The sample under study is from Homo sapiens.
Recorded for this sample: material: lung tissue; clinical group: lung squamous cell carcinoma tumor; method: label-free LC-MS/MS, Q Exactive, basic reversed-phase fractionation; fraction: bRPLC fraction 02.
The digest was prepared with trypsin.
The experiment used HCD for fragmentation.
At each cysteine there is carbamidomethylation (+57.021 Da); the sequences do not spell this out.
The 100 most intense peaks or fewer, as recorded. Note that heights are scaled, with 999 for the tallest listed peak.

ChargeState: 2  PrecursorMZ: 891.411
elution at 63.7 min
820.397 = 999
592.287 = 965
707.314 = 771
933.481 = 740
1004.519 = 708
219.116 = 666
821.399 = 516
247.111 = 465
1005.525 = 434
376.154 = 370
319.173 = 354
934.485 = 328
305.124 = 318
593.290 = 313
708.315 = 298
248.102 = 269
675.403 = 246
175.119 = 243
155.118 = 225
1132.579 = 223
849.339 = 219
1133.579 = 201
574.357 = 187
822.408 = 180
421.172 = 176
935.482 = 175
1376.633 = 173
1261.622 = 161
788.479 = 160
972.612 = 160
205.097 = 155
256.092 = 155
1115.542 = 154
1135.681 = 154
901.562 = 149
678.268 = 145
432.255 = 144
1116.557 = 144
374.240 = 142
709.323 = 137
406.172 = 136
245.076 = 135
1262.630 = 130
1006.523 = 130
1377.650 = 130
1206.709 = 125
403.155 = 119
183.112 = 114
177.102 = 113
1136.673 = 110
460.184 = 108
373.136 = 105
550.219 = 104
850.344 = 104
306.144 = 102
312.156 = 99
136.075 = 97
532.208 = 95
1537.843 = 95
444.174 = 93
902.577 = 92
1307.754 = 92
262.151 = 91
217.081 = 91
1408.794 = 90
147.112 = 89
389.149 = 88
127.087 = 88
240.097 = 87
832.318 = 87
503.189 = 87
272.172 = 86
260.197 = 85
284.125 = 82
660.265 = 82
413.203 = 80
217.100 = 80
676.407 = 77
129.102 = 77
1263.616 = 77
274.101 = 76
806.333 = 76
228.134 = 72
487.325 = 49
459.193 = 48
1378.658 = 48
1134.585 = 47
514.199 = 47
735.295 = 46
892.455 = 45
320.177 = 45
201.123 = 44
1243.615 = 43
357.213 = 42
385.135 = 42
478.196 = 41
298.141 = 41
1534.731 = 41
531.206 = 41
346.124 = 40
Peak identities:
y1 +R: 175.119
y2 +S: 262.151
y3 +G: 319.173
y4 +L: 432.255
y5 +C: 592.287
y6 +D: 707.314
y7 +I: 820.397
y8 +I: 933.481
y9 +A: 1004.519
y10 +Q: 1132.579
y11 +E: 1261.622
b2 +(+43.01)-GF: 248.102
b3 +G: 305.124
b4 +T: 406.172
b8: 849.339
y10-NH3: 1115.542
y11-H2O: 1243.615
b5-H2O: 503.189
b8-NH3: 832.318
int. FG-CO: 177.102
int. FG: 205.097
int. TD: 217.081
int. DE: 245.076
int. GTD-H2O: 256.092
int. GTD: 274.101
int. FGT: 306.144
int. TDE: 346.124
int. DEQ: 373.136
int. IDC: 389.149
int. FGTD: 421.172
int. DEQA: 444.174
y3 isotope: 320.177
y5 isotope: 593.290
y6 isotope: 708.315
y6 2nd isotope: 709.323
y7 isotope: 821.399
y7 2nd isotope: 822.408
b8 isotope: 850.344
y8 isotope: 934.485
y8 2nd isotope: 935.482
y9 isotope: 1005.525
y9 2nd isotope: 1006.523
y10 isotope: 1133.579
y10 2nd isotope: 1134.585
y11 isotope: 1262.630
Top hit: (+43.01)-GFGTDEQAIIDCLGSR - 99%
PTMs: carbamylation on the N-terminus
Molecular formula: C73H116N22O28S
Explained intensity: 63%
Protein's organism: Homo sapiens